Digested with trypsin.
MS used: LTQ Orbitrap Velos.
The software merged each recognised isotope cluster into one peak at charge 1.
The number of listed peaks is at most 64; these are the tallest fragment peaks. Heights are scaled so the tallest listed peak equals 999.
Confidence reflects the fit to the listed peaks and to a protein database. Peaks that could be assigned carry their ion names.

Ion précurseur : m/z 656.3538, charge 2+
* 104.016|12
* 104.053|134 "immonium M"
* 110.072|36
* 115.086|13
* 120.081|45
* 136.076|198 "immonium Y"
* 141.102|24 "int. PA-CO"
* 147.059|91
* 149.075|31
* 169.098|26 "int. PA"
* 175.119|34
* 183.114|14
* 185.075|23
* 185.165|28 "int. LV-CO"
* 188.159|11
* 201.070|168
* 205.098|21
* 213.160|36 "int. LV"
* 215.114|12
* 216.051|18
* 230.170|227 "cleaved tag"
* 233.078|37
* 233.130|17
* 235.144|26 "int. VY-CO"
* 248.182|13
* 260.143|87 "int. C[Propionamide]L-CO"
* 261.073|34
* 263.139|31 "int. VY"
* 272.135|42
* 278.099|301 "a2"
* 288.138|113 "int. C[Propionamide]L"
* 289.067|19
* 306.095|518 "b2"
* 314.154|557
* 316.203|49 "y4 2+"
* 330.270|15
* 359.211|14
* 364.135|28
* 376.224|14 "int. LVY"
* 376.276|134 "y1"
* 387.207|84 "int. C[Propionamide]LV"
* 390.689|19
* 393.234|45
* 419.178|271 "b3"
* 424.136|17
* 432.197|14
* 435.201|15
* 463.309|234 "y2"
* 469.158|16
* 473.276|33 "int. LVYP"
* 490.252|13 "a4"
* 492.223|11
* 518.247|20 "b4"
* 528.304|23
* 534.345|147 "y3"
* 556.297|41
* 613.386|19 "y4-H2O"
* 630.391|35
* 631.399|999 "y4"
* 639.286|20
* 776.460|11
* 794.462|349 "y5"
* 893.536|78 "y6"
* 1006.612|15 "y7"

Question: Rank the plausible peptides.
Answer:
#1 MC[Propionamide]LVYPASK[TMT6plex] (confidence 0.99)

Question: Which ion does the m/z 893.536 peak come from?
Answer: Assignment for m/z 893.536: y6, i.e. the last 6 residues (VYPASK), charge 1+.

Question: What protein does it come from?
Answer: Cytoskeleton-associated protein 5 (Ckap5, A2AGT5), residues 1316 to 1324.

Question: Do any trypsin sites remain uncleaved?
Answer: No missed cleavages.